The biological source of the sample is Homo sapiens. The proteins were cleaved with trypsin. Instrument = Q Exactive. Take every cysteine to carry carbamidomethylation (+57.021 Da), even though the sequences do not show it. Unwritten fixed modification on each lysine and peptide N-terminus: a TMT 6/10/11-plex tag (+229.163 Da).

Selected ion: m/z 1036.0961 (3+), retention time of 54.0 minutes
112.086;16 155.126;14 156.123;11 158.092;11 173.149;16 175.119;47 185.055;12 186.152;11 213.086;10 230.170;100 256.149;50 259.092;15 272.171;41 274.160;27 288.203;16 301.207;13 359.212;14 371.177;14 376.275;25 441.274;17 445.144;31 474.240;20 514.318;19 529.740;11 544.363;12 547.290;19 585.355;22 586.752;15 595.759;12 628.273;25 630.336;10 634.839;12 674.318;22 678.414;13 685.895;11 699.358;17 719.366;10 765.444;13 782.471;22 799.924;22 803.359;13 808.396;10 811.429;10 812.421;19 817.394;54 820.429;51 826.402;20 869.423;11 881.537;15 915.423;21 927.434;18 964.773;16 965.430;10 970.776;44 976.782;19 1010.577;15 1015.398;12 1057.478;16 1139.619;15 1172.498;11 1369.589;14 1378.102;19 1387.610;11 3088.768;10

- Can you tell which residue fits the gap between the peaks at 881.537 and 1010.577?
  The separation is 129.040, consistent with glutamate (E) at residue mass 129.043.

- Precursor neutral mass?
  That works out to 3105.266 Da: (m/z − 1.00728) × 3.

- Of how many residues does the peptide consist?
  The peptide is 20 residues long.

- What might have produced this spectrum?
  1. EDRENS[Phospho]DDT[Phospho]EEEEEEVSYKR	near certain, 99%

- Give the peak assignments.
  imm(R-NH3) 112.09
y1-NH3 158.09
y1 175.12
tag ion 230.17
b1 359.21
y5^2 441.27
b2 474.24
b8-H3PO4^2 586.75
b3 630.34
y8^2 634.84
y3-NH3 678.41
y9^2 699.36
y4-NH3 765.44
y4 782.47
y5 881.54
y13-H3PO4^2 927.43
y6 1010.58
b7-H3PO4 1057.48
y7 1139.62
b8-H3PO4 1172.50

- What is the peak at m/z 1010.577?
  mz=1010.577; ion=y6; description=the last 6 residues (EVSYKR), charge 1+

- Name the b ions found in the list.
  b1, b2 and b3.

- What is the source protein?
  Zinc finger protein 652 (ZNF652, Q9Y2D9), residues 95 to 114.